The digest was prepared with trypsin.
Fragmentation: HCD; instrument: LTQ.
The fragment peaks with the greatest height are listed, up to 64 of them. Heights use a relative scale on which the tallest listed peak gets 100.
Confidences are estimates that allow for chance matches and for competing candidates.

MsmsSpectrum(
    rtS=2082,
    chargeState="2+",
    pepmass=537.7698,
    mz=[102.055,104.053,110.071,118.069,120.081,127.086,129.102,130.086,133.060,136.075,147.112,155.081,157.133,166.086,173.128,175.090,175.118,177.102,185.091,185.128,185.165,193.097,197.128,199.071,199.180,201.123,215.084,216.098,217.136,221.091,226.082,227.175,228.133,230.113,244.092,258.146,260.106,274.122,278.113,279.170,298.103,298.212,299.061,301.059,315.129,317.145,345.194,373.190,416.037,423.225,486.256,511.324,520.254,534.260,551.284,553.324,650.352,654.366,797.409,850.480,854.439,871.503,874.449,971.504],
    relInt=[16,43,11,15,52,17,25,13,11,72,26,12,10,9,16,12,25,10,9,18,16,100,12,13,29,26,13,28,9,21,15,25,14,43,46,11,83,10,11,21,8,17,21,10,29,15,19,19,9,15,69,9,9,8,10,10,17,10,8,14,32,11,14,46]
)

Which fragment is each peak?
147.112 y1, 423.225 y3, 551.284 y4, 650.352 y5, 797.409 y6, 854.439 y7, 221.091 b2, 278.113 b3, 129.102 y1-H2O, 130.086 y1-NH3, 258.146 y2-H2O, 534.260 y4-NH3, 260.106 b3-H2O, 193.097 a2, 102.055 immonium E, 120.081 immonium F, 136.075 immonium Y

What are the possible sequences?
GYGFVQFEK 90%
Looks chimeric with: NEALIVPGYTHLQR, 3+, precursor 537.63. Ions: 175.118 y1, 244.092 b2, 315.129 b3, 654.366 y5, 874.449 y7, 971.504 y8